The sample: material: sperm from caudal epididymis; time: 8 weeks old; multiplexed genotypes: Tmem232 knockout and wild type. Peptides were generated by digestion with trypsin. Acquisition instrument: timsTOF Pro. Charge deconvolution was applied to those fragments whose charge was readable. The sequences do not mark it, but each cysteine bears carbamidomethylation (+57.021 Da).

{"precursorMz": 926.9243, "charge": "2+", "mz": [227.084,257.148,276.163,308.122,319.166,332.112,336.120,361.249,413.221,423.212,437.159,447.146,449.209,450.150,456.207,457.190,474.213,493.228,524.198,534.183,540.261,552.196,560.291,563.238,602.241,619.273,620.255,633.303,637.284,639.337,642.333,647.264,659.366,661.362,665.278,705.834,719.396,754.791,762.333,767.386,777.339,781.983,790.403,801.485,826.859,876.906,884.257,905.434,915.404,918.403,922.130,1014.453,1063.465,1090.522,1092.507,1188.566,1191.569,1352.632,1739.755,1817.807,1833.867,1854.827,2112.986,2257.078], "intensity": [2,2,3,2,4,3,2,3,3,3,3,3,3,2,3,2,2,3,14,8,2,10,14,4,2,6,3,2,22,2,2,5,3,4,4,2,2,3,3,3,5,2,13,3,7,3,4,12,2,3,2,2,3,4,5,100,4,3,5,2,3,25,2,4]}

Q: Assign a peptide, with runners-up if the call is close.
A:
#1 ISEDGYPWDMVFHTR: 99%

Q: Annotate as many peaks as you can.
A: 276.163: y2+, 336.120: int(DGY), 413.221: y3+, 560.291: y4+, 637.284: a6+, 642.333: y5-NH3+, 647.264: b6-H2O+, 659.366: y5+, 665.278: b6+, 762.333: b7+, 790.403: y6+, 826.859: y13++, 905.434: y7+, 918.403: parent-NH3++, 1188.566: y9+, 1739.755: y14+

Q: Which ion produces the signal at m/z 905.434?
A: m/z 905.434 represents y7+, namely the last 7 residues (DMVFHTR), charge 1+.

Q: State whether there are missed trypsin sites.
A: None.

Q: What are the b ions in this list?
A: b6 and b7.

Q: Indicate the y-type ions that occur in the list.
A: y2, y3, y4, y5, y6, y7, y9, y13 and y14.